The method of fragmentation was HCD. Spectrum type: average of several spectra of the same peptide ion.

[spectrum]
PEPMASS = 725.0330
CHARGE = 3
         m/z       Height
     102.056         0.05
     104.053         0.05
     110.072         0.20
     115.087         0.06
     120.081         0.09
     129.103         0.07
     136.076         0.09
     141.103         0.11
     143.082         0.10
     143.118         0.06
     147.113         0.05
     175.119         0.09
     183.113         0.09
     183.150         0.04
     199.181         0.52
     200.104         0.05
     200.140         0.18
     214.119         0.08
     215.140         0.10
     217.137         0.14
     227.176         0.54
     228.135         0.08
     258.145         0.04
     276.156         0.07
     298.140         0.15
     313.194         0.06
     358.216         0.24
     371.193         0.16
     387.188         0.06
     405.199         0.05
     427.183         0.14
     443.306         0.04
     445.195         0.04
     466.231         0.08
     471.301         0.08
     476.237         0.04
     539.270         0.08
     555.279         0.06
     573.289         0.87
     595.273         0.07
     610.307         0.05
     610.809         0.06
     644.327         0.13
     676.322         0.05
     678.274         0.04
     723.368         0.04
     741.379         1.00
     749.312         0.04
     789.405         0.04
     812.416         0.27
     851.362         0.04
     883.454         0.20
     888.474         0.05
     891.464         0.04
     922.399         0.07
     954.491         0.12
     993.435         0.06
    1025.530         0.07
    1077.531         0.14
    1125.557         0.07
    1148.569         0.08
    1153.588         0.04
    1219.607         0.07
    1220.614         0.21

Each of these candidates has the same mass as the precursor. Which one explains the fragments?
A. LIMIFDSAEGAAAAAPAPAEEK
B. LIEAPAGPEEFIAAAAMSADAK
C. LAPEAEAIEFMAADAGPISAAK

The answer is LIMIFDSAEGAAAAAPAPAEEK, option A. Per candidate, the matched b and y ions number 20 for A, 2 for B and 1 for C.

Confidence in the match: secure, 99%
Identified fragments: {"y(1)": 147.113, "y(2)": 276.156, "y(3)": 405.199, "y(4)": 476.237, "y(5)": 573.289, "y(6)": 644.327, "y(7)": 741.379, "y(7) 2+": 371.193, "y(8)": 812.416, "y(9)": 883.454, "y(10)": 954.491, "y(11)": 1025.530, "y(13)": 1153.588, "b(2)": 227.176, "b(3)": 358.216, "b(4)": 471.301, "b(8)": 891.464, "b(10)": 1077.531, "b(11)": 1148.569, "b(12)": 1219.607, "y(1)-H2O": 129.103, "y(2)-H2O": 258.145, "y(3)-H2O": 387.188, "y(5)-H2O": 555.279, "y(7)-H2O": 723.368, "a(2)": 199.181, "a(4)": 443.306, "internal AA-CO": 115.087, "internal AA": 143.082, "internal GAA": 200.104, "internal AAA": 214.119, "internal PAE": 298.140, "internal PAEE": 427.183, "internal PAPAE": 466.231, "internal PAPAEE": 595.273, "immonium E": 102.056, "immonium M": 104.053, "immonium F": 120.081}